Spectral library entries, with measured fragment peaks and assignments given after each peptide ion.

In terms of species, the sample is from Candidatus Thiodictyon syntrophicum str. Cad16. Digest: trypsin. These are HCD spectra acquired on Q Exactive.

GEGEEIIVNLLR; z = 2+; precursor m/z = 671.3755
[120.0809, 7]; [141.0659, 6]; [159.0760, 5] (a2); [159.0910, 7]; [170.2574, 5]; [175.1193, 10] (y1)
[187.0715, 16] (b2); [187.1079, 9]; [215.5502, 5]; [230.7217, 5]; [239.2114, 27]; [244.0925, 9] (b3)
[310.1142, 31]; [325.1280, 7]; [326.2437, 8] (internal-IIV); [354.2383, 11]; [364.4956, 7]; [368.4272, 7]
[372.1260, 27]; [401.2856, 7] (y3); [440.2249, 11]; [457.2521, 100]; [469.2649, 12]; [529.4171, 7]
[539.0622, 7]; [572.2800, 7]; [614.3972, 27] (y5); [621.9495, 8]; [631.8117, 8]; [655.3444, 10]
[708.4614, 10]; [727.4832, 35] (y6); [742.4699, 8]; [760.8876, 8]; [840.5678, 10] (y7); [952.5040, 48]
[1078.3368, 11]; [1104.4329, 9]; [1226.6219, 9]; [1354.3170, 9]
Probability: 99%

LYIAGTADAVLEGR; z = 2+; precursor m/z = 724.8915
[120.0807, 4]; [129.1020, 2]; [136.0755, 26] (immonium Y); [148.0845, 3]; [154.1526, 3]; [157.1335, 5] (internal-IA-CO)
[169.0965, 3]; [175.1190, 3] (y1); [185.1284, 4] (internal-IA); [204.8877, 3]; [211.8606, 3]; [232.1401, 14] (y2)
[242.1489, 4] (internal-IAG); [249.1592, 100] (a2); [277.1542, 96] (b2); [281.1983, 3]; [348.1915, 4] (internal-YIA); [363.1687, 4]
[369.1182, 4]; [390.2381, 12] (b3); [395.8239, 4]; [404.4709, 4]; [426.0692, 4]; [474.2664, 7] (y4)
[485.7543, 4] (y10-H2O++); [493.3068, 3]; [573.3353, 4] (y5); [644.3729, 30] (y6); [759.4032, 6] (y7); [830.4374, 19] (y8)
[931.4824, 25] (y9); [939.4683, 4]; [962.2115, 4]; [964.4940, 4]; [988.5041, 81] (y10); [1041.5400, 13] (y11-H2O)
[1059.5409, 78] (y11); [1139.5564, 4]; [1172.6272, 26] (y12); [1376.8884, 5]
Probability: 99%

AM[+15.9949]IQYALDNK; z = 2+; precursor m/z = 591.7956
[120.2408, 2]; [129.0124, 2]; [129.1022, 20] (y1-H2O); [138.0548, 100]; [139.6751, 3]; [146.7849, 3]
[147.1125, 4] (y1); [147.2652, 3]; [151.1829, 3]; [153.0962, 3]; [155.0812, 8] (b2-CH4SO); [184.1086, 4]
[202.0529, 44]; [212.8629, 3]; [219.0793, 56] (b2); [226.1184, 4]; [235.1081, 3] (internal-YA); [240.2882, 3]
[242.1495, 21] (internal-IQ); [244.1292, 6] (y2-NH3); [261.1551, 34] (y2); [312.7129, 4]; [332.1634, 6] (b3); [349.1915, 4]
[376.1825, 16] (y3); [461.8045, 4]; [463.2184, 8] (internal-YALD); [489.2662, 19] (y4); [559.7963, 7] (parent-CH4SO++); [560.3018, 24] (y5)
[723.3691, 40] (y6); [746.0225, 5]; [811.8353, 5]; [834.3995, 22] (y7-NH3); [849.6096, 6]; [851.4273, 24] (y7)
[867.2308, 5]; [964.5120, 43] (y8); [1204.3376, 7]
Probability: 99%

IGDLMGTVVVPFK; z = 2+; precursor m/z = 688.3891
[120.0807, 7] (immonium F); [130.0860, 9] (y1-NH3); [132.7652, 5]; [147.1126, 8] (y1); [169.1327, 6]; [183.7118, 5]
[197.7970, 5]; [201.1229, 7] (internal-TV); [204.4611, 6]; [205.8530, 6]; [206.9079, 6]; [211.9327, 7]
[213.5321, 5]; [214.0832, 5]; [217.1348, 8] (internal-PF-CO); [229.0993, 6]; [240.1334, 9]; [245.1276, 9] (internal-PF)
[258.1443, 7] (a3); [286.1387, 100] (b3); [324.1546, 11]; [331.6833, 7]; [357.2117, 14] (internal-GTVV); [371.2275, 9]
[391.2327, 100] (y3); [404.8951, 7]; [417.1771, 14] (internal-GDLM); [451.6758, 8]; [460.3455, 7]; [479.4598, 7]
[480.8977, 7]; [490.3018, 30] (y4); [499.9803, 7]; [704.5984, 9]; [844.6144, 9]; [846.5056, 56] (y8)
[954.3172, 9]; [977.5474, 30] (y9); [1006.9948, 10]; [1130.7280, 10]
Probability: 99%